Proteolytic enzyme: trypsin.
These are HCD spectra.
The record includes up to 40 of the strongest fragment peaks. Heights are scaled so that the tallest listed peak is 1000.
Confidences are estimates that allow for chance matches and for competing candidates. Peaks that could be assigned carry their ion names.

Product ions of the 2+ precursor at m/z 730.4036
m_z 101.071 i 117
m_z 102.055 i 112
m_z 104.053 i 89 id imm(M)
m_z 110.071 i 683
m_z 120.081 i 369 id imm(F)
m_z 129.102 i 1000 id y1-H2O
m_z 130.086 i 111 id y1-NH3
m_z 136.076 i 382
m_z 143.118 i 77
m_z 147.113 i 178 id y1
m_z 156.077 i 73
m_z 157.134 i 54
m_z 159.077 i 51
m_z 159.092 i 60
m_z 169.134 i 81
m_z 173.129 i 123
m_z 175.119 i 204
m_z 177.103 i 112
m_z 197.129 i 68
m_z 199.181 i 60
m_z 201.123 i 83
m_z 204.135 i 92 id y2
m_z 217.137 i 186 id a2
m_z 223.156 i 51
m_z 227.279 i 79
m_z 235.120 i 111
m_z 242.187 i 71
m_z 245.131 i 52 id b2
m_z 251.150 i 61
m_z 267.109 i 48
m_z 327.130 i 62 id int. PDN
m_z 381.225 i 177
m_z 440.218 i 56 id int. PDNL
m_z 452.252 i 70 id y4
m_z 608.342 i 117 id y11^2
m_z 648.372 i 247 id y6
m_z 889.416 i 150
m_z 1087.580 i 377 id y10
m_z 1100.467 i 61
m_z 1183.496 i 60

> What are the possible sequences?
* MLKPDNLPVTFGK 99%

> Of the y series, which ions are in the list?
y1, y2, y4, y6, y10 and y11.

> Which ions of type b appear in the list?
b2.